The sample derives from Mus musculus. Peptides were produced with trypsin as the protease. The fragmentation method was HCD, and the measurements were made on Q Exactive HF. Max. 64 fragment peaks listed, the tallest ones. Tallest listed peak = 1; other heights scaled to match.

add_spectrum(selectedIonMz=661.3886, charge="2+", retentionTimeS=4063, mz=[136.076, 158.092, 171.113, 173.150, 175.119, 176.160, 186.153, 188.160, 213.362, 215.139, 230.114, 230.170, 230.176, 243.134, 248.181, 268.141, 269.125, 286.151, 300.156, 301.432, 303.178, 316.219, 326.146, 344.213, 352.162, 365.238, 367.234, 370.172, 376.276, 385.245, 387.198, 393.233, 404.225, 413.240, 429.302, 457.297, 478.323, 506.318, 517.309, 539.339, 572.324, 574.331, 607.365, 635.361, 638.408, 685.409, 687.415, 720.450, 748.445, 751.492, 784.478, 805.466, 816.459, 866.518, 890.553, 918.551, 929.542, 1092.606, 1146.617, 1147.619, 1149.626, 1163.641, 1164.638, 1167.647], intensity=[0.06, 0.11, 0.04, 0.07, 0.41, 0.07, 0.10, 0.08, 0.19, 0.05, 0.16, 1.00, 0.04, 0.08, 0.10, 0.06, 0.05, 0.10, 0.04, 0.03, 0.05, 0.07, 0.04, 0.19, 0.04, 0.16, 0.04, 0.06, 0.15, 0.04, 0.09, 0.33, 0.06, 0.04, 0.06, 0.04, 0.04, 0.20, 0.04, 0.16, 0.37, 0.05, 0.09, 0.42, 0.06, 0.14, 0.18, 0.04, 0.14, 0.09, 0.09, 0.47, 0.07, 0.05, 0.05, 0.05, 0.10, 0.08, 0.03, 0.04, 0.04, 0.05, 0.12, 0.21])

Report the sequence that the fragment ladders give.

From precursor m/z 661.3886 and charge 2+, the neutral mass comes to 1320.763 Da.

y series, C-terminal residue first, counted from water plus a proton (19.018):
y1 175.119: +156.101 = R
y2 303.178: +128.059 = Q
y3 404.225: +101.047 = T
y4 517.309: +113.084 = L/I
y5 574.331: +57.022 = G
y6 687.415: +113.084 = L/I
y7 816.459: +129.044 = E
y8 929.542: +113.083 = L/I
Subtract the last y ion from the whole peptide (MH+): 392.23 = Y with the terminal +229.16

b series, N-terminal end first, starting from the mass of a proton (1.007):
b1 393.233: +392.226 = Y with the terminal +229.16
b2 506.318: +113.085 = L/I
b3 635.361: +129.043 = E
b4 748.445: +113.084 = L/I
b5 805.466: +57.021 = G
b6 918.551: +113.085 = L/I
MH+ less water exceeds the last b ion by 385.21, corresponding to a gap, not read here

The spectrum is assigned to (+229.16)-YLELGITQR, calculated mass 1320.760 Da. Caveat: nothing in these steps tells L from I.

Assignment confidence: confident
Ion assignments: intact tag (230.170); b5 (805.466); b3 (635.361); y1 (175.119); b1 (393.233); b2 (506.318); y6 2+ (344.213); y6 (687.415); a1 (365.238); int TQ (230.114); b4 (748.445); y1-NH3 (158.092); y2-NH3 (286.151); y8 (929.542); y3-NH3 (387.198); a3 (607.365); int LE (243.134); y7 (816.459); imm. Y (136.076); y3 (404.225); y5 (574.331); y2 (303.178); int IT (215.139); b6 (918.551); a6 (890.553); a2 (478.323); int LELG (413.240); int ELG (300.156); int LGIT (385.245); a4 (720.450); y4 (517.309); int LG (171.113)
Likely interfering peptide: (+229.16)-NIDLVYK(+229.16) (2+, m/z 661.91): y1 (376.276); b2 (457.297); y2 (539.339); b3 (572.324); y3 (638.408); b4 (685.409); y4 (751.492); b5 (784.478); y5 (866.518)